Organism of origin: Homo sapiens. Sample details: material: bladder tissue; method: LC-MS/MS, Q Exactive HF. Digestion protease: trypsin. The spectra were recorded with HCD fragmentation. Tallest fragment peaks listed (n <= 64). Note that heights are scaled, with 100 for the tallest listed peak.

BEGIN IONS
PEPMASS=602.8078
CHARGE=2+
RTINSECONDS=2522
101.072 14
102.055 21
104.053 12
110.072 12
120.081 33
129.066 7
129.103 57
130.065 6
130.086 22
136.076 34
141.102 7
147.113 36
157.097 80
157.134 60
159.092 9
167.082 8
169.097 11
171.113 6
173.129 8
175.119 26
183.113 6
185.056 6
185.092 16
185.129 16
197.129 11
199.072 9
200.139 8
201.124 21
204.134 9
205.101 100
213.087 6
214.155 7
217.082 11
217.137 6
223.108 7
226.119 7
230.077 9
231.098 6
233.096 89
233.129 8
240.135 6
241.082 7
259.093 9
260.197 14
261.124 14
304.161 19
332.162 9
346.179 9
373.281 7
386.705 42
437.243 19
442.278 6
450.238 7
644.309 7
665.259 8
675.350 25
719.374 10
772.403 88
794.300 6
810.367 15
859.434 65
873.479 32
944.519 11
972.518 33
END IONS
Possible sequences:
1. TMISPPQTAMK | very high
Monoisotopic mass: 1203.5992 Da; Mass error: +1.6 ppm; Protein: Tetratricopeptide repeat protein 12 (TTC12, Q9H892); Position in protein: 64-74; Residues whose order the peaks leave open: T1-M2, P6-Q7, T8-M10
Explained peaks: 101.072: Imm-Q | 104.053: Imm-M | 129.103: y1-H2O | 130.086: y1-NH3 | 147.113: y1 | 157.097: SP-CO internal | 167.082: SP-H2O internal | 173.129: IS-CO internal | 183.113: IS-H2O internal | 185.092: SP internal | 201.124: IS internal | 205.101: a2 | 226.119: PQ internal | 233.096: b2 | 261.124: y2-NH3 | 332.162: y3-NH3 | 346.179: b3 | 386.705: y7^2 | 450.238: y4 | 675.350: y6 | 772.403: y7 | 859.434: y8 | 972.518: y9